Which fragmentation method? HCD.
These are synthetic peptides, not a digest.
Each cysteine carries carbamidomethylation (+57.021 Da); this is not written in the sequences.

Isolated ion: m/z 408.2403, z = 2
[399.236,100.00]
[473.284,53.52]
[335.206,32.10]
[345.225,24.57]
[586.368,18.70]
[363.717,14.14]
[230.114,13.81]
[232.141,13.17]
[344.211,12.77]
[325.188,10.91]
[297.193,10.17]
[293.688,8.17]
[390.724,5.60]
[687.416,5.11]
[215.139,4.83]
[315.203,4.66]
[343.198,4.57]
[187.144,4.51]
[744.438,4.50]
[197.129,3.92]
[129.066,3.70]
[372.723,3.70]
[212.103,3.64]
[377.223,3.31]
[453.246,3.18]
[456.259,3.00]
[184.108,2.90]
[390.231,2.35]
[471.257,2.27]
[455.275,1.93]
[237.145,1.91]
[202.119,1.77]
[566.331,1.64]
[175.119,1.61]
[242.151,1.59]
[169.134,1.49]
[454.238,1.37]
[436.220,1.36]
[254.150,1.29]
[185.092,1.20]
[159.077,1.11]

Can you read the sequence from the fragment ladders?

The precursor at m/z 408.2403, charge 2+, has a neutral mass of 814.466 Da.

Reading the y ions from the C-terminus, with water plus a proton (19.018) as the start:
y1 175.119: +156.101 = R
y2 232.141: +57.022 = G
y3 345.225: +113.084 = L/I
y4 473.284: +128.059 = Q
y5 586.368: +113.084 = L/I
y6 687.416: +101.048 = T
y7 744.438: +57.022 = G
Taking the last y ion from MH+ leaves 71.04 = A

With a proton (1.007) as the starting point, the b ladder from the N-terminus reads:
b? 129.066: +128.059 = a gap that may be Q, or A + G (this step gives no order)
b? 230.114: +101.048 = T
b? 343.198: +113.084 = L/I
b? 471.257: +128.059 = Q
How far from the last b ion to MH+ minus water? 326.21 = a gap of unknown composition

Sequence matched: AGTLQLGR (theoretical mass 814.466 Da). The steps do not tell L from I, so the letters chosen there are not shown by the ladders.

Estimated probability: 0.99
Explained peaks: b2 (129.066); int GT (159.077); y1 (175.119); int TL-CO (187.144); int TL-H2O (197.129); a3 (202.119); b3-H2O (212.103); int TL (215.139); b3 (230.114); y2 (232.141); y4++ (237.145); int LQ (242.151); y5++ (293.688); a4 (315.203); b4-H2O (325.188); y6-H2O++ (335.206); b4 (343.198); y6++ (344.211); y3 (345.225); y7-H2O++ (363.717); y7++ (372.723); parent-H2O++ (399.236); b5-H2O (453.246); y4-H2O (455.275); y4-NH3 (456.259); b5 (471.257); y4 (473.284); b6-H2O (566.331); y5 (586.368); y6 (687.416); y7 (744.438)